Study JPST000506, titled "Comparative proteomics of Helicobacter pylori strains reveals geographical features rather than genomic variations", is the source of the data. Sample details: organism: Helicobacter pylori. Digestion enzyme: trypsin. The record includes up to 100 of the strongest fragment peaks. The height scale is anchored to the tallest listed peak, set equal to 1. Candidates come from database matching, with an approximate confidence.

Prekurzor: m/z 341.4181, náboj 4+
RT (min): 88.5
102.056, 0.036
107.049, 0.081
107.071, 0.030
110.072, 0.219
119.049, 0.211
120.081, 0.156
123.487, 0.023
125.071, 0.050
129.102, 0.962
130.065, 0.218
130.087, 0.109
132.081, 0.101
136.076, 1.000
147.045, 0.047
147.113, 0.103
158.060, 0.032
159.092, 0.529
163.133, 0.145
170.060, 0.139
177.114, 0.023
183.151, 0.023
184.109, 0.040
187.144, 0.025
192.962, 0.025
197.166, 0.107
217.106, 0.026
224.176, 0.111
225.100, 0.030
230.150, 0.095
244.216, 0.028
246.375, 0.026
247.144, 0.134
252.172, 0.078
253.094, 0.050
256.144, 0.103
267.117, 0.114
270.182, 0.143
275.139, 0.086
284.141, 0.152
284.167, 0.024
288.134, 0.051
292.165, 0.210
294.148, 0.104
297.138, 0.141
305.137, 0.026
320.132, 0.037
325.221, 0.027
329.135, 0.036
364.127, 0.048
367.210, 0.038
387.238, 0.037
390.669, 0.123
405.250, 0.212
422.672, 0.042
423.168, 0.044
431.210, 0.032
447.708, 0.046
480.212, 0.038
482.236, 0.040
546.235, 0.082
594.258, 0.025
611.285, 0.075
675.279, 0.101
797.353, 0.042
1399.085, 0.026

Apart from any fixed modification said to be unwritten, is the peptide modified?
Yes, list oxidation on M9.

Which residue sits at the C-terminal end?
Lysine, K.

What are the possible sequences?
1) YKLPWEDHM(+15.99)K (confidence 99%)

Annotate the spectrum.
147.113 [y1] | 294.148 [y2] | 431.210 [y3] | 546.235 [y4] | 675.279 [y5] | 292.165 [b2] | 405.250 [b3] | 129.102 [y1-H2O] | 130.087 [y1-NH3] | 230.150 [y2-CH4SO] | 367.210 [y3-CH4SO] | 482.236 [y4-CH4SO] | 329.135 [y5-H2O²⁺] | 422.672 [y6-NH3²⁺] | 275.139 [b2-NH3] | 387.238 [b3-H2O] | 102.056 [imm. E] | 110.072 [imm. H] | 136.076 [imm. Y] | 159.092 [imm. W]

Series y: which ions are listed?
y1, y2, y3, y4 and y5.

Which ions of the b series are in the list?
b2 and b3.

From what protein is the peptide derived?
Formamidase (amiF, O25836, Helicobacter pylori), residues 307 to 316.